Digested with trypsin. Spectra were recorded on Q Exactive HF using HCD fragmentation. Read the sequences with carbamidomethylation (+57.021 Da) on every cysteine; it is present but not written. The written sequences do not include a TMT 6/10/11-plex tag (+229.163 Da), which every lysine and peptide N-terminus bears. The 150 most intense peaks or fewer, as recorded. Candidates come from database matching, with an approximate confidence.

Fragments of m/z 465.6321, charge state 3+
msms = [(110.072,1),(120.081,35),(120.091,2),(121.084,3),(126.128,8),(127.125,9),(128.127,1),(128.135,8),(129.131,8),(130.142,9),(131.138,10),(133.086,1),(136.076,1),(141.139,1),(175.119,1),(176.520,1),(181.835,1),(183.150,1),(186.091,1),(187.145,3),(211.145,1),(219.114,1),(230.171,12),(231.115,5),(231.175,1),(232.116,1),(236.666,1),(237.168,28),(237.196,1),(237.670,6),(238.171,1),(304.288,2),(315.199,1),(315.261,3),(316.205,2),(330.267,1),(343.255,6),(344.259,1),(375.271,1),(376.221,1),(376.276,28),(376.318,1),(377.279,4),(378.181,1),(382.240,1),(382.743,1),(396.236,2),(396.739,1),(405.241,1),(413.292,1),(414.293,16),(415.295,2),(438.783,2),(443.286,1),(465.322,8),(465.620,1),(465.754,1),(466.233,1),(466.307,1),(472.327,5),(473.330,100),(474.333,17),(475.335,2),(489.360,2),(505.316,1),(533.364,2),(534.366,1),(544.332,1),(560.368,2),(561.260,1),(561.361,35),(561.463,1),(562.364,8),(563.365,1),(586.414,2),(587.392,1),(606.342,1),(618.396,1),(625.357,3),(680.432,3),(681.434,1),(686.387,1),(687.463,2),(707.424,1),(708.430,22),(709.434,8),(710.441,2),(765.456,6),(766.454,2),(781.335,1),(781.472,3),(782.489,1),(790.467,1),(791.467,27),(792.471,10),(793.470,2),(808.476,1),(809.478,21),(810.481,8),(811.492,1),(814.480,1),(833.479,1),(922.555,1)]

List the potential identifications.
IAFFTLPK, probability 0.99

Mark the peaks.
120.081: Imm-F, 121.084: Imm-F M+1, 126.128: tag reporter, 127.125: tag reporter, 128.127: tag reporter, 128.135: tag reporter, 129.131: tag reporter, 130.142: tag reporter, 131.138: tag reporter, 183.150: internal LP-CO, 211.145: internal LP, 219.114: internal AF, 230.171: intact tag, 231.175: intact tag M+1, 237.168: y2(2+), 237.670: y2(2+) M+1, 238.171: y2(2+) M+2, 315.261: a1, 343.255: b1, 344.259: b1 M+1, 376.276: y1, 377.279: y1 M+1, 414.293: b2, 415.295: b2 M+1, 473.330: y2, 474.333: y2 M+1, 475.335: y2 M+2, 533.364: a3, 534.366: a3 M+1, 561.361: b3, 562.364: b3 M+1, 563.365: b3 M+2, 586.414: y3, 680.432: a4, 681.434: a4 M+1, 687.463: y4, 708.430: b4, 709.434: b4 M+1, 710.441: b4 M+2, 791.467: b5-H2O, 792.471: b5-H2O M+1, 793.470: b5-H2O M+2, 809.478: b5, 810.481: b5 M+1, 922.555: b6

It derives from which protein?
Regulator of nonsense transcripts 1 (Upf1, A0A0U1RS25), residues 337 to 344.

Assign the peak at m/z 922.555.
m/z: 922.555 | Ion: b6 | Description: the first 6 residues (IAFFTL), charge 1+